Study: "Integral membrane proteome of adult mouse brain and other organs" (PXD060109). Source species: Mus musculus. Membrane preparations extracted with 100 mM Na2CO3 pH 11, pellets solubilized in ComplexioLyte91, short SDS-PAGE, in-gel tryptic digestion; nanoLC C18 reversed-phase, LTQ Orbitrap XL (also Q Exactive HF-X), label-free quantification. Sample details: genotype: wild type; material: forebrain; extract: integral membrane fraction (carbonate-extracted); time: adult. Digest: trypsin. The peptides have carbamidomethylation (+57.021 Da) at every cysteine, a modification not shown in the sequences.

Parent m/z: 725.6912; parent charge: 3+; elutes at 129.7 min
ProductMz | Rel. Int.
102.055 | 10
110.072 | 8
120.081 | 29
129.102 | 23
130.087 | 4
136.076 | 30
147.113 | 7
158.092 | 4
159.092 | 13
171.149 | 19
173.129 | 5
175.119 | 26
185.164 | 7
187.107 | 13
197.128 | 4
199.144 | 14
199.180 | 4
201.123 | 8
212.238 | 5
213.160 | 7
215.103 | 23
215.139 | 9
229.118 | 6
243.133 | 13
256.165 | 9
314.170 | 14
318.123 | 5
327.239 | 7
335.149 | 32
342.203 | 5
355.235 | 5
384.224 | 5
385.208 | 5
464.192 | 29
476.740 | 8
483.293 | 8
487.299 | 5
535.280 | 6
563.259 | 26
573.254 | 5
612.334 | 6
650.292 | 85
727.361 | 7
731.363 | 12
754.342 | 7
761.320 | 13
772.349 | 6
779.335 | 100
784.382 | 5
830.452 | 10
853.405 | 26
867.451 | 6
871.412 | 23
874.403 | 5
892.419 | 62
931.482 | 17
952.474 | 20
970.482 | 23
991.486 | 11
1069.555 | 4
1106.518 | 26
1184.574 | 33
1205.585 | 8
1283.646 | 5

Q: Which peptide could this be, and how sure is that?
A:
1. VVGVQEDGSVVDVLESVECR (prob. 99%)

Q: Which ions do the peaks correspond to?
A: {"102.055": "imm. E", "158.092": "y1-NH3", "171.149": "a2", "175.119": "y1", "185.164": "internal VL-CO", "187.107": "internal SV", "199.144": "b2", "201.123": "internal VE-CO", "213.160": "internal VL", "215.103": "internal VD", "215.139": "internal LE-CO", "229.118": "internal VE", "243.133": "internal LE", "256.165": "b3", "314.170": "internal VVD", "318.123": "y2-NH3", "327.239": "a4", "335.149": "y2", "342.203": "internal VLE", "355.235": "b4", "384.224": "internal VGVQ", "464.192": "y3", "483.293": "b5", "563.259": "y4", "612.334": "b6", "650.292": "y5", "727.361": "b7", "761.320": "y6-H2O", "779.335": "y6", "784.382": "b8", "853.405": "b9-H2O", "871.412": "b9", "874.403": "y7-H2O", "892.419": "y7", "952.474": "b10-H2O", "970.482": "b10", "991.486": "y8", "1069.555": "b11", "1106.518": "y9", "1184.574": "b12", "1205.585": "y10", "1283.646": "b13"}

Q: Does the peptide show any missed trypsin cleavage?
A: None were missed.

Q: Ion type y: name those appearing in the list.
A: y1, y2, y3, y4, y5, y6, y7, y8, y9 and y10.